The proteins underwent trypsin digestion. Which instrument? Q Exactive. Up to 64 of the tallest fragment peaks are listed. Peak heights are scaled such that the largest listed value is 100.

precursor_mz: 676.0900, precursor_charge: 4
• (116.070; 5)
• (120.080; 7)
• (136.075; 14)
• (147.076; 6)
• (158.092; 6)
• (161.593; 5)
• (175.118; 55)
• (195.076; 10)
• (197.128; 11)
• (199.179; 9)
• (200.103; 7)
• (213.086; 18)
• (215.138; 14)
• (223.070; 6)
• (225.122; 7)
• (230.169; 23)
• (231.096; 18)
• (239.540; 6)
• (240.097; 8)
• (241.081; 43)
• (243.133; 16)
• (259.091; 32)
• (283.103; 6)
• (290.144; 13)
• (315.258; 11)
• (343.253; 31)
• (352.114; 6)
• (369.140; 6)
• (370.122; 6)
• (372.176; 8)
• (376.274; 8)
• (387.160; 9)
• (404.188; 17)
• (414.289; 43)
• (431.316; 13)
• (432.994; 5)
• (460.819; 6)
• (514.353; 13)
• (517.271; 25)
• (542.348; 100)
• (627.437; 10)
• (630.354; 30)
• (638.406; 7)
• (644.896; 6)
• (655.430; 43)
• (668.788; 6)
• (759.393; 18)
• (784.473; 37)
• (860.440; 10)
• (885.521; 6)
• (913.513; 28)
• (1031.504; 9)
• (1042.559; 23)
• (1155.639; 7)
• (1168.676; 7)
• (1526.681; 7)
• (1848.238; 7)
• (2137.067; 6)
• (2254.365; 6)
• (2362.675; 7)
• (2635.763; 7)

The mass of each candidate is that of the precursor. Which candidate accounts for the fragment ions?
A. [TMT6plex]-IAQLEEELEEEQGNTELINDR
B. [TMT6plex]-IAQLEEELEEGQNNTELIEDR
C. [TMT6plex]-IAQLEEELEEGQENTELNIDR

(A)

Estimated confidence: 0.99
Peak assignments: 542.348 b3; 175.118 y1; 655.430 b4; 414.289 b2; 241.081 int EE-H2O; 784.473 b5; 259.091 int EE; 343.253 b1; 630.354 y5; 913.513 b6; 517.271 y4; 1042.559 b7; 230.169 tag ion; 213.086 int TE-H2O; 231.096 int TE; 759.393 y6; 404.188 y3; 243.133 int LE; 215.138 int LE-CO; 290.144 y2; 514.353 a3; 315.258 a1; 860.440 y7; 627.437 a4; 1031.504 y9; 387.160 y3-NH3; 372.176 int LEE; 200.103 int AQ; 1155.639 b8; 225.122 int LE-H2O; 638.406 b4-NH3; 158.092 y1-NH3; 885.521 a6